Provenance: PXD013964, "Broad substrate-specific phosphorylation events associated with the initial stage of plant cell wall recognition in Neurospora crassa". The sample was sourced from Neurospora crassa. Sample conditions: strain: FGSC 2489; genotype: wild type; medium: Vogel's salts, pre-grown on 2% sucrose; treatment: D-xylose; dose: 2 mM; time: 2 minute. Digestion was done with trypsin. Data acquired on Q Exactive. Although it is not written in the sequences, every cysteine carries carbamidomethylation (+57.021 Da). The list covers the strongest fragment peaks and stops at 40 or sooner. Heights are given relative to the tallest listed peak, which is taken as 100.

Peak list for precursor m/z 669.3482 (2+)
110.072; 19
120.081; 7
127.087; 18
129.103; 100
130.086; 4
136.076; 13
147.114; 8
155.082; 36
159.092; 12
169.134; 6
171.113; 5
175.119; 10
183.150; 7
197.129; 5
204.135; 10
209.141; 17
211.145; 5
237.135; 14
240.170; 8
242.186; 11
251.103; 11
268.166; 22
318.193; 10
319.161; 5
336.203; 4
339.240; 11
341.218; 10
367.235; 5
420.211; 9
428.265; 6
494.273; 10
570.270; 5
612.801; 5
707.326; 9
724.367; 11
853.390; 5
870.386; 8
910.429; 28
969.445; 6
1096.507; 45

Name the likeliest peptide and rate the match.
LKWGETEYVGR, probability 99%

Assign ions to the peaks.
ion	m/z
immonium Y	136.076
immonium W	159.092
y1	175.119
b2	242.186
b3	428.265
y4	494.273
y10++	612.801
y6	724.367
y8	910.429
y9	1096.507

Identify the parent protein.
Probable small nuclear ribonucleoprotein F (B2O8.190, Q9P5Z8), residues 24 to 34.

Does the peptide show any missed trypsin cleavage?
missed=1; after K2.

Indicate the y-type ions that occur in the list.
y1, y4, y6, y8, y9 and y10.